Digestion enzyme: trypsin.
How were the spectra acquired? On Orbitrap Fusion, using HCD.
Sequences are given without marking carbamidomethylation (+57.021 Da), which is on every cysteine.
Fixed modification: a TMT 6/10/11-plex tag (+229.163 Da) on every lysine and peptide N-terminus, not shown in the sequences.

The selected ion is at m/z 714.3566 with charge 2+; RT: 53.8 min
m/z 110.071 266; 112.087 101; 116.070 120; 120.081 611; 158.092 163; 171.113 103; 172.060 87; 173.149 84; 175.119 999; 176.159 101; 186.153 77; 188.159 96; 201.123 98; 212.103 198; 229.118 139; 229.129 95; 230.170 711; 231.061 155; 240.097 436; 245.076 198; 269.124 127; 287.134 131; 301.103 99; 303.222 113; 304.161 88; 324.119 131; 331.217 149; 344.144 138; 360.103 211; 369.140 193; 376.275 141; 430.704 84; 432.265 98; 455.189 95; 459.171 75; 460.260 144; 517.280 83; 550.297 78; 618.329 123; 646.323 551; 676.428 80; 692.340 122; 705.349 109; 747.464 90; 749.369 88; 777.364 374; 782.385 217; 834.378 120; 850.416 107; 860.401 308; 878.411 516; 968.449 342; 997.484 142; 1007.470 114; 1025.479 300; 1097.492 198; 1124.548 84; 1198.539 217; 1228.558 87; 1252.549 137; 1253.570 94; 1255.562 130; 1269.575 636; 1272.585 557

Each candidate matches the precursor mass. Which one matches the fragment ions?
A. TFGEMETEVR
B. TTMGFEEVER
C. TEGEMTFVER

C. Looking at matched b and y ions, we get 5 for A, 8 for B and 14 for C.

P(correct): 99%
Labelled peaks:
R-NH3 immonium	112.087
F immonium	120.081
y1-NH3	158.092
y1	175.119
internal VE-CO	201.123
internal VE	229.118
tag ion	230.170
y2-NH3	287.134
a1	303.222
y2	304.161
b1	331.217
a2	432.265
b2	460.260
b3	517.280
y4	550.297
a4	618.329
b4	646.323
prec-H2O++	705.349
a5	749.369
b5	777.364
y6	782.385
a6	850.416
b6-H2O	860.401
b6	878.411
y8	968.449
a7	997.484
b7-H2O	1007.470
b7	1025.479
y9	1097.492
b8	1124.548